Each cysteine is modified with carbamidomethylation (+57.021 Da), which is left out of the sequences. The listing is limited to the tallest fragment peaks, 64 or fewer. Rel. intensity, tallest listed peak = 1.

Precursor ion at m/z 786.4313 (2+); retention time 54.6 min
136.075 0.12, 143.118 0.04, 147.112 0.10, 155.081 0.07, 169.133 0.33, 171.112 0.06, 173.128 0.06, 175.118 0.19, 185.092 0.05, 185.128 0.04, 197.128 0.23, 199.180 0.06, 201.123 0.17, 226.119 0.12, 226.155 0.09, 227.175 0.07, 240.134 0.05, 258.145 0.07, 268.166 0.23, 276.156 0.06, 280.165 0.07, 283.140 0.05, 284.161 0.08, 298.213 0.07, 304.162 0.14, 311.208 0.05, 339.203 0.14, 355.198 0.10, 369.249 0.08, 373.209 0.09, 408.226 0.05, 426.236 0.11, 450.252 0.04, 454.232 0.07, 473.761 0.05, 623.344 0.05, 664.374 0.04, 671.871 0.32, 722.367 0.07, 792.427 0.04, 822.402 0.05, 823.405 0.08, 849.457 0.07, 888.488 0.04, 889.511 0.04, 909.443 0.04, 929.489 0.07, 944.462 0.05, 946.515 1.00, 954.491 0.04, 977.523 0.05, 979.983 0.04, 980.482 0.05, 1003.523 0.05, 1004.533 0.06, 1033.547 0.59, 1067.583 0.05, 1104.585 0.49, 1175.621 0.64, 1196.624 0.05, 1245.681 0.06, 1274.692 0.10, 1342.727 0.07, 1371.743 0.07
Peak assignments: {"VA-CO internal": 143.118, "PG internal": 155.081, "PV-CO internal": 169.133, "VA internal": 171.112, "a2": 173.128, "y1": 175.118, "SP internal": 185.092, "PV internal": 197.128, "b2": 201.123, "PVA internal": 268.166, "b3-H2O": 280.165, "PGQ internal": 283.140, "SPV internal": 284.161, "PVAA internal": 339.203, "SPVA internal": 355.198, "PVAAS internal": 426.236, "y3": 450.252, "y8++": 473.761, "y5": 664.374, "y7": 849.457, "y8-NH3": 929.489, "y8": 946.515, "y9": 1033.547, "y10": 1104.585, "y11": 1175.621, "y12": 1274.692, "y13": 1371.743}
Leading candidate: LSPVAASPGQTLQFR [99%]
Molecular formula: C70H114N20O21
Calculated monoisotopic mass: 1570.8467 Da
Matched intensity: 66%
Bond coverage: 10 of 14
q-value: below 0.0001
Source protein: NHL repeat-containing protein 2 (NHLRC2, A0A6J2D755)
Position in protein: 602-616
Protein's organism: Zalophus californianus
Order not shown by the fragments: L1-S2, G9-Q10, T11-L12, Q13-F14

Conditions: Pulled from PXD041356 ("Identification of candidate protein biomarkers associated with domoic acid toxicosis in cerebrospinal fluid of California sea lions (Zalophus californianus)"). The sample was sourced from Zalophus californianus. Post-mortem CSF (100 µg protein) lysed in SDS/TEAB, reduced with DTT, alkylated with chloroacetamide, S-Trap trypsin digestion, C18 cleanup; nano-LC C18 65 min gradient on Orbitrap Fusion Lumos, positive mode, DDA with HCD. Sample details: material: cerebrospinal fluid; setting: stranded animals in rehabilitation, collected post-mortem. The digest was prepared with trypsin. Data were collected on Orbitrap Fusion Lumos.